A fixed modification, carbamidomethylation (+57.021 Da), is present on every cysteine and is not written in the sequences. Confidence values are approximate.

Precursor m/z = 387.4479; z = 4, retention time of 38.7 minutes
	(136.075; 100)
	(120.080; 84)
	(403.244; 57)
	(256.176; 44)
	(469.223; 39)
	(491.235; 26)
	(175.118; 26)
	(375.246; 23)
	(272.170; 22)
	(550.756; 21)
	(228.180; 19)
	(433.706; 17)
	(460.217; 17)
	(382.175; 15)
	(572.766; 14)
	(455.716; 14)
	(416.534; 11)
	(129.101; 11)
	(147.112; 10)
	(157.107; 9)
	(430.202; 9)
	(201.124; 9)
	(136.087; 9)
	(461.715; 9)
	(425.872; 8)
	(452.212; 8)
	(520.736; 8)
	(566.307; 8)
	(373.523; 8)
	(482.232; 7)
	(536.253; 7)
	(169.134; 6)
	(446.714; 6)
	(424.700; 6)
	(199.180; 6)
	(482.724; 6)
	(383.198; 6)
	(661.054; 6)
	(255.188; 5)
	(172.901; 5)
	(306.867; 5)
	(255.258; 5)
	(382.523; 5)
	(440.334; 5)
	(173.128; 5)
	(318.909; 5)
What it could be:
#1 RVFYASVLTAEPR with a calcium ion in place of two protons (+37.947 Da); the site is not settled 90%
Protein: Elongation factor 2 (eef-2, P29691)
Species: Caenorhabditis elegans
Assignments:
m/z 120.080: b2-NH3²⁺
m/z 136.075: imm. Y
m/z 157.107: y1-H2O
m/z 175.118: y1
m/z 228.180: a2
m/z 256.176: b2
m/z 272.170: y2
m/z 375.246: a3
m/z 382.175: int FYA
m/z 403.244: b3
m/z 446.714: y8-H2O²⁺
m/z 455.716: y8²⁺
m/z 482.232: y9-H2O²⁺
m/z 482.724: y9-NH3²⁺
m/z 491.235: y9²⁺
m/z 566.307: b4
m/z 572.766: y10²⁺

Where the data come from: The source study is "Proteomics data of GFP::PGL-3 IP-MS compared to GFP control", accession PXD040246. The biological material was derived from Caenorhabditis elegans. Experimental condition: material: embryos; treatment: heat stress (26 °C); extract: GFP-Trap immunoprecipitation. The digestion used trypsin. Acquisition: HCD on Orbitrap Exploris 480.